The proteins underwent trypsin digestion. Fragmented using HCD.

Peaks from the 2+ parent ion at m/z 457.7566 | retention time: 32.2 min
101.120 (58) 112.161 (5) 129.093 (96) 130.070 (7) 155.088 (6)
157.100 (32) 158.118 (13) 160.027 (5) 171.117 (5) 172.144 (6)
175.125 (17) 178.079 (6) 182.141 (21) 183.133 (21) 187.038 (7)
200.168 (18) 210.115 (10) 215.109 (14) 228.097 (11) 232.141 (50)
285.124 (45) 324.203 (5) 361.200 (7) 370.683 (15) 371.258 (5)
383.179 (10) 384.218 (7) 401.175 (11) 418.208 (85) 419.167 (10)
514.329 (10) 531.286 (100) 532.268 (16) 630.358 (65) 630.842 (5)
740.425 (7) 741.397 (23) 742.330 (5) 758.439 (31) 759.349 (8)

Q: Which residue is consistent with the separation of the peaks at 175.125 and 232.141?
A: Difference 57.016, in line with glycine (G) (residue mass 57.021).

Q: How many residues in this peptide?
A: Peptide length = 9 residues.

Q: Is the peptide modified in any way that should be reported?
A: No.

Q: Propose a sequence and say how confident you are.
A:
* GVQVLGEGR (confidence 0.99)

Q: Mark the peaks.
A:
* 175.125 = y1
* 232.141 = y2
* 418.208 = y4
* 531.286 = y5
* 630.358 = y6
* 758.439 = y7
* 157.100 = b2
* 384.218 = b4
* 215.109 = y2-NH3
* 401.175 = y4-NH3
* 740.425 = y7-H2O
* 741.397 = y7-NH3
* 171.117 = internal LG

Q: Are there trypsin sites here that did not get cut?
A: Zero missed sites.

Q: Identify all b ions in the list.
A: b2 and b4.

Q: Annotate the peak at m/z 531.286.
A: Assignment for m/z 531.286: y5, i.e. the last 5 residues (LGEGR), charge 1+.